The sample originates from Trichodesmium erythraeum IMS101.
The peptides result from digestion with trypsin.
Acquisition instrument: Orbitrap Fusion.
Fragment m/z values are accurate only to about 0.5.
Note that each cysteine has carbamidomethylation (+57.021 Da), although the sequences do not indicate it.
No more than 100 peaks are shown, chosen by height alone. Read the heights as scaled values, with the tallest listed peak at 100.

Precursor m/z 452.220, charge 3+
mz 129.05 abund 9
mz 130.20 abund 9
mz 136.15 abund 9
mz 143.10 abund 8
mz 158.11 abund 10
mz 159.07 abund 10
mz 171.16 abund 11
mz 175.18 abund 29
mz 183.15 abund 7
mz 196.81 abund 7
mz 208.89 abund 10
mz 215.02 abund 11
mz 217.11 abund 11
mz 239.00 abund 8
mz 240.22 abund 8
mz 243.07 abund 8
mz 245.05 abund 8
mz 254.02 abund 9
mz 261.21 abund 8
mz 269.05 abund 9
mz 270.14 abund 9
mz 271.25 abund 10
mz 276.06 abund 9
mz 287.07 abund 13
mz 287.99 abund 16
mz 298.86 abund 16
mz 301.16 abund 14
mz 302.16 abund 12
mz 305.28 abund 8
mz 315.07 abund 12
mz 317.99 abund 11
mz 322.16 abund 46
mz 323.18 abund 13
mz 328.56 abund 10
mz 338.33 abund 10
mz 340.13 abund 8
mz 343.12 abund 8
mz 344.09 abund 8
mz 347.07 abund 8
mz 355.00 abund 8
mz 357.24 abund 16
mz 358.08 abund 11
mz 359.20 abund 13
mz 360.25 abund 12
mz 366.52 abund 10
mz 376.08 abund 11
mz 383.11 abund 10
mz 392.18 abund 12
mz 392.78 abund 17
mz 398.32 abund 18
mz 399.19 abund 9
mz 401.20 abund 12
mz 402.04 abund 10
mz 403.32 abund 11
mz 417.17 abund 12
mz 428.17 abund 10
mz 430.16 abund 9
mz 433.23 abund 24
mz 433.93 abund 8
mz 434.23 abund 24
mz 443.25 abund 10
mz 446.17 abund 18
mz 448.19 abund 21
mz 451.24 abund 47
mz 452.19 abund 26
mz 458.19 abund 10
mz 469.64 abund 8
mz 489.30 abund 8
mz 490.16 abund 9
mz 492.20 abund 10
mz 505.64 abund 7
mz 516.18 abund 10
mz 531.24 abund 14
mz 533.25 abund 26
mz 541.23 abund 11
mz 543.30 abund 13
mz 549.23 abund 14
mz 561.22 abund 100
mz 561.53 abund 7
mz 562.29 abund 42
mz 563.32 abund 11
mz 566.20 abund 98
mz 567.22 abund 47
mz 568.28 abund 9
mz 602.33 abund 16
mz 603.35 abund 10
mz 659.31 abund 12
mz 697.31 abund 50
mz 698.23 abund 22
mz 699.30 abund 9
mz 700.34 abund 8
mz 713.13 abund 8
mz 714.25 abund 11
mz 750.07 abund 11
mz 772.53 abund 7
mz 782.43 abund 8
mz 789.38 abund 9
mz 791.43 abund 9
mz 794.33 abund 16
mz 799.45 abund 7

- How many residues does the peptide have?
  Number of residues: 11.

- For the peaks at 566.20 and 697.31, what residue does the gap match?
  They sit 131.11 apart, and that matches methionine (M) (residue mass 131.04).

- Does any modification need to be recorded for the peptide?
  No, none.

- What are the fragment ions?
  175.18,y1 +R
322.16,y2 +F
566.20,y4 +DE
697.31,y5 +M
794.33,y6 +P
357.24,b3 +KDI
561.22,b5 +FG
789.38,b7 +PM
158.11,y1-NH3
433.23,y3-H2O
549.23,y4-NH3
567.22,y4 13C
698.23,y5 13C

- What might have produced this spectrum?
  KDIFGPMDEFR (99%)

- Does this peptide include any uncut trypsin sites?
  1, namely after K1.

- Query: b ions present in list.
  b3, b5 and b7.